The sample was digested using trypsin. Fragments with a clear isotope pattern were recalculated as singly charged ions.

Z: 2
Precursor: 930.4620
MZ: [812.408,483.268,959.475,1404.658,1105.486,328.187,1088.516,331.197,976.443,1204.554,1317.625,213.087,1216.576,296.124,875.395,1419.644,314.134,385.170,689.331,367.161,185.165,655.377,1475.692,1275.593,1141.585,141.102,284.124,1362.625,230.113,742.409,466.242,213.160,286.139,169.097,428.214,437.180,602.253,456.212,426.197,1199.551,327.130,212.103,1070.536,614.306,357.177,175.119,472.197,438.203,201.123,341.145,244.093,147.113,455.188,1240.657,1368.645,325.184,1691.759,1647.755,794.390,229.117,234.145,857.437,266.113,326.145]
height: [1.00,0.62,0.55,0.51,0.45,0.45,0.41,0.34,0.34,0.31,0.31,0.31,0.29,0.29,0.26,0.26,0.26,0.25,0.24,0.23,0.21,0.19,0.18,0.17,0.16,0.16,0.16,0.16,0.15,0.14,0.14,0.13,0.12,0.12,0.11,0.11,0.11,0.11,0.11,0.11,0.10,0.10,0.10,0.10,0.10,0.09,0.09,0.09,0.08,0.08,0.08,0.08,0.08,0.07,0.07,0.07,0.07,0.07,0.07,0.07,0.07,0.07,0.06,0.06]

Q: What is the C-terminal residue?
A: R, arginine.

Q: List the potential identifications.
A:
1) LVDLGSAVETGEGGAGNTGR [99%]

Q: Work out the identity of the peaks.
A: 175.119 (y1), 185.165 (a2), 213.160 (b2), 244.093 (int GEG), 286.139 (int DLG), 328.187 (b3), 438.203 (y10^2), 614.306 (y7-H2O), 689.331 (y8), 875.395 (y10), 976.443 (y11), 1105.486 (y12), 1204.554 (y13), 1275.593 (y14), 1362.625 (y15), 1419.644 (y16), 1647.755 (y18)

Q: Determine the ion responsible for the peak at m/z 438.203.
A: The peak at m/z 438.203 is y10^2: the last 10 residues (GEGGAGNTGR), charge 2+.

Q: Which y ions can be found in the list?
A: y1, y8, y10, y11, y12, y13, y14, y15, y16 and y18.